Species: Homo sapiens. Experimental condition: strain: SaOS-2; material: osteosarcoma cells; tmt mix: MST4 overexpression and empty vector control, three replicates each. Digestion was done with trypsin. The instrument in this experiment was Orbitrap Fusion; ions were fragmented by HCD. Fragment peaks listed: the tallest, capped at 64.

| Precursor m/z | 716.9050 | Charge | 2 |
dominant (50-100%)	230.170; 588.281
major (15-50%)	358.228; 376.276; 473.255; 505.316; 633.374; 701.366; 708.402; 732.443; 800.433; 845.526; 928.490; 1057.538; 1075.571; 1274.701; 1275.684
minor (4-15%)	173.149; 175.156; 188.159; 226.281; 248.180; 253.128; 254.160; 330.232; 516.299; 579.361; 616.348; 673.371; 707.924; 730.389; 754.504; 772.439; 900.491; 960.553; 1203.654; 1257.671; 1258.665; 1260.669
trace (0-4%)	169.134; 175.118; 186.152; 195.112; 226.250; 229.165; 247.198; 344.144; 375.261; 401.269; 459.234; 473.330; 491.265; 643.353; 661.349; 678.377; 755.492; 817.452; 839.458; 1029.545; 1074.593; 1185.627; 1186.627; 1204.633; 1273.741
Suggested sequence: [TMT6plex]-QDDIVQEK[TMT6plex]
Confidence: secure, 99%
Other contenders: none found
Modifications: a TMT 6/10/11-plex tag on the N-terminus and a TMT 6/10/11-plex tag on K8; Calculated mass: 1431.7975 Da; Taxon: Homo sapiens; Precursor neutral mass: 1431.795 Da; Order taken from the database: none
What each peak is: 376.276 = y1+ | 505.316 = y2+ | 633.374 = y3+ | 732.443 = y4+ | 845.526 = y5+ | 960.553 = y6+ | 1075.571 = y7+ | 358.228 = b1+ | 473.255 = b2+ | 588.281 = b3+ | 701.366 = b4+ | 800.433 = b5+ | 928.490 = b6+ | 1057.538 = b7+ | 616.348 = y3-NH3+ | 330.232 = a1+ | 673.371 = a4+ | 772.439 = a5+ | 900.491 = a6+ | 1029.545 = a7+ | 344.144 = DDI internal | 230.170 = whole tag